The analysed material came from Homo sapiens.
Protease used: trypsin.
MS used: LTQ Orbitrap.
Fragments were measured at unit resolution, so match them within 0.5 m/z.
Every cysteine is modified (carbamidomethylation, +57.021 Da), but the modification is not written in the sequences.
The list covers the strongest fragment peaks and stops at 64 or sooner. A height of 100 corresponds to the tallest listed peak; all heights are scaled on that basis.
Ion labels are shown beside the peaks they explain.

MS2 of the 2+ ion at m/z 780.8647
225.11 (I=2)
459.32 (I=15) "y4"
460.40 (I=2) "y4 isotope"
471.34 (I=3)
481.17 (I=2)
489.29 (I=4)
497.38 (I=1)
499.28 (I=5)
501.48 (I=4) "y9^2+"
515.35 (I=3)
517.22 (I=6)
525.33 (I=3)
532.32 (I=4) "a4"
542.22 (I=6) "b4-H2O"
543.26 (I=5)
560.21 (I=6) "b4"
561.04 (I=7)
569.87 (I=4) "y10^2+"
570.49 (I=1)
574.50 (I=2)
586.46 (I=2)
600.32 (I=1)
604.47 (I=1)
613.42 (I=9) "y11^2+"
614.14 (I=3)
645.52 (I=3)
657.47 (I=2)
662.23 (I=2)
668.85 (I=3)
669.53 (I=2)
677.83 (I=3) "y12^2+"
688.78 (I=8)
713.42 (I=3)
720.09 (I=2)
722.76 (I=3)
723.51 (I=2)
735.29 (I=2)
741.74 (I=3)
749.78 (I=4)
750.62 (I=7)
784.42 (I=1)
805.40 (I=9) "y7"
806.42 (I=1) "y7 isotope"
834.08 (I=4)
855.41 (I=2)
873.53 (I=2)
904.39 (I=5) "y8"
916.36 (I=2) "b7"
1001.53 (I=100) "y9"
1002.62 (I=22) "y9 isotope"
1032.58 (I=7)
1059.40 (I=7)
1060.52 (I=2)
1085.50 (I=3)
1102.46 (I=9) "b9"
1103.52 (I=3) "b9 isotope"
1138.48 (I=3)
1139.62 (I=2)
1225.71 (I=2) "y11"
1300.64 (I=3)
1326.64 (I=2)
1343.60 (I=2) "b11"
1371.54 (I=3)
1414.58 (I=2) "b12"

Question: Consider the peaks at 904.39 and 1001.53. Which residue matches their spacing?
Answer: That is a gap of 97.14, so it matches proline (P) (residue mass 97.05).

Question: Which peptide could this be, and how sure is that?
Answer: {"(carb)-YESHPVCADLQAK": "85%"}

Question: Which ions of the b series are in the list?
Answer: b4, b7, b9, b11 and b12.

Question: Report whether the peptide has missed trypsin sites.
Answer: No, none.

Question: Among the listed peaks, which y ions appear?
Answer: y4, y7, y8, y9, y10, y11 and y12.

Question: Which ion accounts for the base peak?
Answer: The m/z 1001.53 peak is y9, meaning the last 9 residues (PVCADLQAK), charge 1+.